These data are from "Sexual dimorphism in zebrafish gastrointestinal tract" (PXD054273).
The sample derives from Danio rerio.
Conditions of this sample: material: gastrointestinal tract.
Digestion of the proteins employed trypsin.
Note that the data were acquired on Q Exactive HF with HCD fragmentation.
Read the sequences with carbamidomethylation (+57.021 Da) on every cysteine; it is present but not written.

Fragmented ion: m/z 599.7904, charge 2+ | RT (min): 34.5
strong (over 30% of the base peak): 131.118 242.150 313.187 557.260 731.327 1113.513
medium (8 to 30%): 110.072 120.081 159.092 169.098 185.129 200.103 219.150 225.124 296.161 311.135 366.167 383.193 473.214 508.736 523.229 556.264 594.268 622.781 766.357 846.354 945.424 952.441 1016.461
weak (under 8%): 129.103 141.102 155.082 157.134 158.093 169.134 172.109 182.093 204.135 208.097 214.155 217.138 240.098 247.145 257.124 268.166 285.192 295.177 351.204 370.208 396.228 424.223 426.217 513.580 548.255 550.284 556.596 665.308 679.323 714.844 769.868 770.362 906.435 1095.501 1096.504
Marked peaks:
y5 550.284
y6 +D 665.308
y7 +T 766.357
y8 +W 952.441
b2 +VF 247.145
y1-H2O 129.103
a2 219.150
immonium F 120.081
immonium W 159.092
Peptide candidates: {"VFWTDTSSQK": "90%"}
Mods: none
Theoretical neutral mass: 1197.5666 Da
Error: -0.3 ppm
Share of listed intensity explained: 12%
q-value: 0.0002
Protein match: Low-density lipoprotein receptor-related protein 2 (lrp2b, A0A8M9Q8X3)
Protein positions: 431-440
Species: Danio rerio
Measured neutral mass: 1197.566 Da
Stretches of unproven order: V1-F2, T6-K10
Another precursor seems to contribute: LQQALMPAVDHATCSR (3+, m/z 599.96): b2 242.150, b3 370.208, y4 523.229, y5 594.268, y6 731.327, y7 846.354, y8 945.424, y9 1016.461, y10 1113.513